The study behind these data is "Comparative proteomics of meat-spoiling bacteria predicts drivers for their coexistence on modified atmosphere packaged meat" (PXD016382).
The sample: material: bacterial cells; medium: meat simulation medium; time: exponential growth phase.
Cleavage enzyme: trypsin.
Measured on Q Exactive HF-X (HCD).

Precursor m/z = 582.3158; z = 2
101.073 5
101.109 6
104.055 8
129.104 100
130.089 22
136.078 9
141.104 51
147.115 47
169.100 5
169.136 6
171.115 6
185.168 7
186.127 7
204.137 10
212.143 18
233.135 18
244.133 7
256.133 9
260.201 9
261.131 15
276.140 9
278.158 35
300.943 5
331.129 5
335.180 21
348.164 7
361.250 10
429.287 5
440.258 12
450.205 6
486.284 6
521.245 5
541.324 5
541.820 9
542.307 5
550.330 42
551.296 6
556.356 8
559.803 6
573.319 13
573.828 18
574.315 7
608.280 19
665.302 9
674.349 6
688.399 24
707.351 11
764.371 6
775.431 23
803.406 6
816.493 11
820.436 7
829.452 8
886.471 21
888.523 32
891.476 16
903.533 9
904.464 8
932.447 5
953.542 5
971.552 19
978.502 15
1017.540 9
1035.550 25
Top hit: [Carbamidomethyl]-KSALVSAGDMK
Estimated probability: 0.70
Runners-up: K[Carbamidomethyl]SALVSAGDMK (0.15)
Protein's organism: Brochothrix thermosphacta
Ions assigned for the leading candidate:
101.073 5 none
101.109 6 Imm-K
104.055 8 Imm-M
129.104 100 y1-H2O+
130.089 22 y1-NH3+
136.078 9 none
141.104 51 none
147.115 47 y1+
169.100 5 none
169.136 6 none
171.115 6 none
185.168 7 none
186.127 7 b1+
204.137 10 none
212.143 18 none
233.135 18 none
244.133 7 none
256.133 9 b2-NH3+
260.201 9 none
261.131 15 y2-NH3+
276.140 9 none
278.158 35 y2+
300.943 5 none
331.129 5 internal-SAGD
335.180 21 none
348.164 7 none
361.250 10 none
429.287 5 none
440.258 12 b4-NH3+
450.205 6 y4+
486.284 6 none
521.245 5 y5+
541.324 5 none
541.820 9 none
542.307 5 none
550.330 42 none
551.296 6 none
556.356 8 b5+
559.803 6 none
573.319 13 none
573.828 18 none
574.315 7 none
608.280 19 y6+
665.302 9 none
674.349 6 none
688.399 24 none
707.351 11 y7+
764.371 6 none
775.431 23 none
803.406 6 y8-NH3+
816.493 11 none
820.436 7 y8+
829.452 8 none
886.471 21 b9+
888.523 32 none
891.476 16 y9+
903.533 9 none
904.464 8 none
932.447 5 none
953.542 5 none
971.552 19 none
978.502 15 y10+
1017.540 9 none
1035.550 25 none